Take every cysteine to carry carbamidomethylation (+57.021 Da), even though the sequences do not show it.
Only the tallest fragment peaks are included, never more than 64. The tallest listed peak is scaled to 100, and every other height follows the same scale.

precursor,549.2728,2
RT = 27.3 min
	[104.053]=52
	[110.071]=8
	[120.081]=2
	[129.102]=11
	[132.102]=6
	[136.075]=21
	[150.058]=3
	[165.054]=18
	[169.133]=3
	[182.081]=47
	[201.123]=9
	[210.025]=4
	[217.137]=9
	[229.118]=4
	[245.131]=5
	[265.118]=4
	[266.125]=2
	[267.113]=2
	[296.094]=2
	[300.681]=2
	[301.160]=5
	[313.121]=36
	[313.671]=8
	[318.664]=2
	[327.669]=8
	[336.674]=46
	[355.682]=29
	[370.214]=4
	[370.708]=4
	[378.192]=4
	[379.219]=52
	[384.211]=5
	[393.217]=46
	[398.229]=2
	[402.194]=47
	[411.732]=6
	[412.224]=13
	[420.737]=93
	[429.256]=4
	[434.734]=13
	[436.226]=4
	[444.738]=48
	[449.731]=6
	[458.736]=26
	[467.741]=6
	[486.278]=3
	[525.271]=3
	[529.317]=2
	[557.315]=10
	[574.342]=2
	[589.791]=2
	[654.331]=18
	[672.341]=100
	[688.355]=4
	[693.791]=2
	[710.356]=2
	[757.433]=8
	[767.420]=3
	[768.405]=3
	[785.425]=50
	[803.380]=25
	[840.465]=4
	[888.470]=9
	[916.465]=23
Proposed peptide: SGRKGADIMY
ID confidence: 99%
Elemental formula: C46H76N14O15S
Mass error: -2.3 ppm
Backbone bonds with an ion: 7 of 9
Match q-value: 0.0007
Measured neutral mass: 1096.531 Da
Residues whose order the peaks leave open: S1-R3
Interpreted peaks:
	[104.053]=52 M immonium
	[110.071]=8 none
	[120.081]=2 none
	[129.102]=11 none
	[132.102]=6 none
	[136.075]=21 Y immonium
	[150.058]=3 none
	[165.054]=18 none
	[169.133]=3 none
	[182.081]=47 y1
	[201.123]=9 int DI-CO
	[210.025]=4 none
	[217.137]=9 int IM-CO
	[229.118]=4 int DI
	[245.131]=5 int IM
	[265.118]=4 none
	[266.125]=2 none
	[267.113]=2 none
	[296.094]=2 none
	[300.681]=2 none
	[301.160]=5 b3
	[313.121]=36 y2
	[313.671]=8 none
	[318.664]=2 none
	[327.669]=8 b7-H2O++
	[336.674]=46 b7++
	[355.682]=29 none
	[370.214]=4 none
	[370.708]=4 none
	[378.192]=4 none
	[379.219]=52 none
	[384.211]=5 b8-H2O++
	[393.217]=46 b8++
	[398.229]=2 none
	[402.194]=47 none
	[411.732]=6 none
	[412.224]=13 none
	[420.737]=93 none
	[429.256]=4 b4
	[434.734]=13 none
	[436.226]=4 none
	[444.738]=48 none
	[449.731]=6 b9-H2O++
	[458.736]=26 b9++
	[467.741]=6 none
	[486.278]=3 b5
	[525.271]=3 none
	[529.317]=2 a6
	[557.315]=10 b6
	[574.342]=2 none
	[589.791]=2 none
	[654.331]=18 b7-H2O
	[672.341]=100 b7
	[688.355]=4 none
	[693.791]=2 none
	[710.356]=2 none
	[757.433]=8 a8
	[767.420]=3 b8-H2O
	[768.405]=3 b8-NH3
	[785.425]=50 b8
	[803.380]=25 none
	[840.465]=4 none
	[888.470]=9 a9
	[916.465]=23 b9

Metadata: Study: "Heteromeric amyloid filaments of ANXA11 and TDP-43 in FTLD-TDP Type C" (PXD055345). organism=Homo sapiens. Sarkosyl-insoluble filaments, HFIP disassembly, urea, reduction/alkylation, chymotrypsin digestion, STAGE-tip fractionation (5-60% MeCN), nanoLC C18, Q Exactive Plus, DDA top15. Sample details: material: prefrontal cortex, sarkosyl-insoluble filament extract; clinical group: FTLD-TDP type C; extract: sarkosyl-insoluble, chymotrypsin digest; fraction: 1. Digest: chymotrypsin. Instrument: Q Exactive Plus, HCD.